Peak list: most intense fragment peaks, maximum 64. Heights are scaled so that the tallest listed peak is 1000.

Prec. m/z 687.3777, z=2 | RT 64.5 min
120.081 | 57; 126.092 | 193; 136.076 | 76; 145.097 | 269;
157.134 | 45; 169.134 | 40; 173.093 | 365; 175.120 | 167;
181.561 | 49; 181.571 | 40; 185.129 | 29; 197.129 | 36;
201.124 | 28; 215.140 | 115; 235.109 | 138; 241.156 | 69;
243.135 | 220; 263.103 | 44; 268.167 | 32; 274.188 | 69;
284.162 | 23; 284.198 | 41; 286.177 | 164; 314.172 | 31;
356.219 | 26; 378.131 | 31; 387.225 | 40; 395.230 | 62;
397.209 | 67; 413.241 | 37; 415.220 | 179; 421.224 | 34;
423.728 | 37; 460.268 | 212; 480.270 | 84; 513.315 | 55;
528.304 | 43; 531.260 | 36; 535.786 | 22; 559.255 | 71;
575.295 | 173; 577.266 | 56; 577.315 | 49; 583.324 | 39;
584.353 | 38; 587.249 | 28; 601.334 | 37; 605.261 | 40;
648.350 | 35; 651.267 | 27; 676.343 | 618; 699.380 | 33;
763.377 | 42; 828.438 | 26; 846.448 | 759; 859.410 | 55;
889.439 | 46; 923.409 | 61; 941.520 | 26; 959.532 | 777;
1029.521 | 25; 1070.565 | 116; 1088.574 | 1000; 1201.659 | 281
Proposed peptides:
#1 TAIELK(ac)TDWVR (99%)
Modified residues: acetylation on K6
Elemental formula: C62H100N16O19
Theoretical neutral mass: 1372.7351 Da
Precursor error: +4.2 ppm
Share of listed intensity explained: 82%
Cleavages seen: 9 of 10
Measured neutral mass: 1372.741 Da
Stretches of unproven order: T1-A2
Labelled peaks: 1088.574 is y8, 959.532 is y7, 846.448 is y6, 676.343 is y5, 173.093 is b2, 1201.659 is y9, 145.097 is a2, 243.135 is int(IE), 460.268 is y3, 126.092 is imm K(ac)-NH3, 415.220 is b4, 575.295 is y4, 175.120 is y1, 286.177 is b3, 1070.565 is y8-H2O, 215.140 is int(IE-CO), 480.270 is y7^2+, 274.188 is y2, 397.209 is b4-H2O, 395.230 is int(ELK(ac)-H2O), 157.134 is int(AI-CO), 528.304 is b5, 284.198 is int(LK(ac)), 387.225 is a4, 413.241 is int(ELK(ac)), 601.334 is y9^2+, 423.728 is y6^2+, 268.167 is b3-H2O, 314.172 is int(AIE), 185.129 is int(AI), 356.219 is int(IEL), 828.438 is y6-H2O, 941.520 is y7-H2O, 535.786 is y8-H2O^2+

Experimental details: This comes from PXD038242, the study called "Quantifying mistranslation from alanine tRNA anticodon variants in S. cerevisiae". The sample was prepared from Saccharomyces cerevisiae. Bead-beating lysis, reduction/alkylation, LysC digestion (or Sulfo-NHS acetylation plus trypsin for Lys variants), C18 stage-tip desalting; C18 nanoLC 95-min gradient, Orbitrap Eclipse data-dependent HCD MS/MS. The sample: material: cells; medium: medium lacking leucine and uracil. Digestion was done with trypsin. Instrument: Orbitrap Eclipse; fragmentation: HCD.